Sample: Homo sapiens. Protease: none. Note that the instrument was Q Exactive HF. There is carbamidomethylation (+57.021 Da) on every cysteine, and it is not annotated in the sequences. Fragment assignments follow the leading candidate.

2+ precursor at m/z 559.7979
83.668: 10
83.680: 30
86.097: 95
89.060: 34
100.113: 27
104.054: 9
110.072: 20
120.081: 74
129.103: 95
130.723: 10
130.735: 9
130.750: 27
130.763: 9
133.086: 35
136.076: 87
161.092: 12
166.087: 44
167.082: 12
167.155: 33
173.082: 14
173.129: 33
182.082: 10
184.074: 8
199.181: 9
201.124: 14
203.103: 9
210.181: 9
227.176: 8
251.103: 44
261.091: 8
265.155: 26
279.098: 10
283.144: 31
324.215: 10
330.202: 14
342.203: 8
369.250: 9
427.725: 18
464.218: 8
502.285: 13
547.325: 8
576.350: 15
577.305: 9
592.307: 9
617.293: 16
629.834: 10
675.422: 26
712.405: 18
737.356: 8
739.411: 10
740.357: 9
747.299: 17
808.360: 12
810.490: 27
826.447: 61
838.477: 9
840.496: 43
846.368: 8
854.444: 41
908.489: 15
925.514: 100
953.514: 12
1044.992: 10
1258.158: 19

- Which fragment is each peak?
  166.087: y1
265.155: y2
712.405: y6
840.496: y7
502.285: y8²⁺
279.098: b2
464.218: b4
592.307: b5
854.444: b7
427.725: b7²⁺
953.514: b8
261.091: b2-H2O
737.356: b6-H2O
251.103: a2
826.447: a7
925.514: a8
120.081: Imm-F
136.076: Imm-Y

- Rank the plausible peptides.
  DYKGKYVVF
Posterior probability: 0.99

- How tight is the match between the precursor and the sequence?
  The calculated value is m/z 559.7977, and the resulting error is +0.4 ppm.

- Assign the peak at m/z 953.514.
  Identity of m/z 953.514: b8 - the first 8 residues (DYKGKYVV), charge 1+.

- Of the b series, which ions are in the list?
  b2, b4, b5, b7 and b8.

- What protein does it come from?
  Peroxiredoxin-1 (PRDX1, Q06830), residues 33 to 41.